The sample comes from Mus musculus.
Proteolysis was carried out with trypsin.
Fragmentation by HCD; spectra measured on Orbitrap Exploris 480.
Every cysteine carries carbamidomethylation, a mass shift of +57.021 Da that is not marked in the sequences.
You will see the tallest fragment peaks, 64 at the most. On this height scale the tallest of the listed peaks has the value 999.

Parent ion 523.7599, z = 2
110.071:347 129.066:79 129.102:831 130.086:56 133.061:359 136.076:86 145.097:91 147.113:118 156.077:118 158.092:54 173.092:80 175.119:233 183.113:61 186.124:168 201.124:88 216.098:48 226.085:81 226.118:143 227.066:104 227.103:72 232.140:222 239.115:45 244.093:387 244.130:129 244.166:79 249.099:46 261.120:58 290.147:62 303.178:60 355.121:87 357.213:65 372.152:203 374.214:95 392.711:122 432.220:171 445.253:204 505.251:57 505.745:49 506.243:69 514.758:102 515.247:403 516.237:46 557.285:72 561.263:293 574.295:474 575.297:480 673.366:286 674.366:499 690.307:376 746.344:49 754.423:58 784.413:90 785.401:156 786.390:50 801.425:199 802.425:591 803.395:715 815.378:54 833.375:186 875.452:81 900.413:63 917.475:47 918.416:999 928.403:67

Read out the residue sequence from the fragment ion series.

The precursor at m/z 523.7599 with charge 2+ has a neutral mass of 1045.505 Da.

y ladder, read from the C-terminal end, beginning with water plus a proton (19.018):
y1 175.119: +156.101 = R
y2 232.140: +57.021 = G
y4 432.220: +200.080 = possibly A + E (order not shown)
y5 561.263: +129.043 = E
y6 690.307: +129.044 = E
y7 803.395: +113.088 = L/I
y8 918.416: +115.021 = D
What is left from the last y ion to MH+: 128.10 = K

Reading the b ions from the N-terminus, with a proton (1.007) as the start:
b2 244.130: +243.123 = possibly D + K, or R + S (order not shown)
b3 357.213: +113.083 = L/I
b ion 815.378: +458.165 = an unresolved gap
Delta mass, final b ion to full peptide (MH+ minus water): 213.12 = possibly G + R, or N + V (order not shown)

That gives KDLEE[200.080]GR; these steps do not settle the rest. Each L may be isoleucine.

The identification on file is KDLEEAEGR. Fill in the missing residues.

- AE: calculated 200.080, observed 200.080
The whole peptide comes to 1045.504 Da, against 1045.505 measured.

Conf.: confident, 99%
Ions assigned: y(1)-NH3 = 158.09, y(1) = 175.12, b(2)-H2O = 226.12, b(2)-NH3 = 227.10, y(2) = 232.14, b(2) = 244.13, b(3) = 357.21, y(4) = 432.22, precursor-H2O^2 = 514.76, precursor-NH3^2 = 515.25, y(5) = 561.26, y(6) = 690.31, y(7) = 803.40, b(7) = 815.38, y(8)-H2O = 900.41, y(8) = 918.42